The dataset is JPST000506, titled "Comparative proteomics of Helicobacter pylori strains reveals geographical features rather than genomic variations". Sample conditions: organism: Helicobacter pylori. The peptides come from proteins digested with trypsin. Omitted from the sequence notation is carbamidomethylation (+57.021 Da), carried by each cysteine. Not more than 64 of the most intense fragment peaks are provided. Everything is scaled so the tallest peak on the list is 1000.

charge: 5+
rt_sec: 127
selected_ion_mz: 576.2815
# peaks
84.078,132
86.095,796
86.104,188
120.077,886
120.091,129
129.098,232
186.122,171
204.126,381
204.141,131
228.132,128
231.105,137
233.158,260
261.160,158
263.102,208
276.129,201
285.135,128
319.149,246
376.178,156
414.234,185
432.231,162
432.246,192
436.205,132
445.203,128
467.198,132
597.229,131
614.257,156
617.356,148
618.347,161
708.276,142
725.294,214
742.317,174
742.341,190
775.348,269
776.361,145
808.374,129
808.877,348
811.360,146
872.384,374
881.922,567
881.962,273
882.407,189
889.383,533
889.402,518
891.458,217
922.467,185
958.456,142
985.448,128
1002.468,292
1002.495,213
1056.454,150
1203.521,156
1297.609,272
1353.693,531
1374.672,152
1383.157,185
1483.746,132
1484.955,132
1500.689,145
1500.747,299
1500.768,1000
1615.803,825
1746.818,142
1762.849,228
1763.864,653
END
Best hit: INNTHFQFLFDFGMRMNFGKLDGK
Estimated confidence: 90%
Chemical formula: C132H193N35O34S2; Intensity explained: 29%; Cleavages seen: 8 of 23; Observed mass: 2876.371 Da; Stretches of unproven order: I1-N2, N3-F8, G13-F18, G19-K20, L21-K24
What each peak is:
imm. L/I: 86.095
y2-H2O: 186.122
b2: 228.132
y4-H2O: 414.234
y4: 432.246
int. NNTH: 467.198
y6: 617.356
y14 2+: 808.374
y15 2+: 881.922
b8-NH3: 985.448
b8: 1002.468
y12: 1353.693
y13-NH3: 1483.746
y13: 1500.747
y14: 1615.803
y15: 1762.849